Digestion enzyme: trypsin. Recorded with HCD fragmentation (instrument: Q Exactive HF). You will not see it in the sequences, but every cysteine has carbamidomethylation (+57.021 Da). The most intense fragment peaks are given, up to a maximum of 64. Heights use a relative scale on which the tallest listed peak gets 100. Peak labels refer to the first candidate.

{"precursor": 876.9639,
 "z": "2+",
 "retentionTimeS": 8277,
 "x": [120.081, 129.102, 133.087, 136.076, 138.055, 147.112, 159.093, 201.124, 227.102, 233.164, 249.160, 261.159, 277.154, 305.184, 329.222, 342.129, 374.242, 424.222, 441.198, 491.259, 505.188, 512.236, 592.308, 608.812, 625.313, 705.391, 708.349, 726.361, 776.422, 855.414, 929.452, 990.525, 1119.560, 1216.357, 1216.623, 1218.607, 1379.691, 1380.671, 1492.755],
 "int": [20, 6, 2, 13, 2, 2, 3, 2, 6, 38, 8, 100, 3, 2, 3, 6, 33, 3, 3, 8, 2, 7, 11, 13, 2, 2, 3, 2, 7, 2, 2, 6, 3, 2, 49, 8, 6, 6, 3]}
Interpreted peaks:
ion	m/z
y1 +K	147.112
y3 +AS	305.184
y4 +W	491.259
y5 +T	592.308
y6 +L	705.391
y7 +A	776.422
y9 +DV	990.525
y10 +E	1119.560
y11 +P	1216.623
y11++	608.812
y12 +Y	1379.691
y13 +L	1492.755
b2 +IF	261.159
b3 +L	374.242
y1-H2O	129.102
a2	233.164
internal PE	227.102
internal LY-CO	249.160
internal LY	277.154
internal PED	342.129
internal FLY	424.222
internal PEDV	441.198
internal YPED	505.188
internal PEDVA	512.236
internal PEDVAL	625.313
F immonium	120.081
Y immonium	136.076
W immonium	159.093
Possible sequences:
1. IFLYPEDVALTWASK	99%
Modifications: none
Formula: C85H125N17O23
Calculated monoisotopic mass: 1751.9134 Da
Mass error: -0.1 ppm
Intensity explained: 92%
Bond coverage: 11 of 14
Neutral mass: 1751.913 Da
Order not fixed by the main ion series: I1-F2, D7-V8, A13-S14